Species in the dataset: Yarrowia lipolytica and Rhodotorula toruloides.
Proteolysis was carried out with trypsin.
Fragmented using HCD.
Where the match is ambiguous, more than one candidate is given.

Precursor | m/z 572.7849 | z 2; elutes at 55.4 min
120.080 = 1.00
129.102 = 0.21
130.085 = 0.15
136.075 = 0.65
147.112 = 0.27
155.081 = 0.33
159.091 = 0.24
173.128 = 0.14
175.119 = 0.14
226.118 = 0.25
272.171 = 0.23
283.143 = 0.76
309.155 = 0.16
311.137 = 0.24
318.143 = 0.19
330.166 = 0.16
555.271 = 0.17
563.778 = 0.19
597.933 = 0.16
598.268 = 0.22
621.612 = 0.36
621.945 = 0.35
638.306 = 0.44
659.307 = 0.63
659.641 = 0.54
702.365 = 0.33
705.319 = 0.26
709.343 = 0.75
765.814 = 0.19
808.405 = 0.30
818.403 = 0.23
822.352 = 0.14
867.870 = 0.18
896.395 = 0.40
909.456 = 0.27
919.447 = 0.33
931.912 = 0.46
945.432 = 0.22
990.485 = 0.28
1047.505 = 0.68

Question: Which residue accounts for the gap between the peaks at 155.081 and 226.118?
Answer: The residue matching the gap of 71.037 is alanine (A), residue mass 71.037.

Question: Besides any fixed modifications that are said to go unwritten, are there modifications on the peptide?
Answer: Nope.

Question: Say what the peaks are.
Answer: 147.112 y1; 705.319 y5; 818.403 y6; 919.447 y7; 990.485 y8; 1047.505 y9; 155.081 b2; 226.118 b3; 555.271 b6; 129.102 y1-H2O; 130.085 y1-NH3; 309.155 b4-H2O; 563.778 precursor-H2O++; 330.166 int(TID); 159.091 imm(W)

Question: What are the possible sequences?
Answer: PGATIDEWQK
Confidence: almost certain

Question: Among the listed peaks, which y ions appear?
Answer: y1, y5, y6, y7, y8 and y9.

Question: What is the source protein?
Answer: Putative ATP binding protein (AAT19DRAFT_8944, A0A2T0AIP2, Rhodotorula toruloides), residues 573 to 582; it is shared, with other genes numbering 1.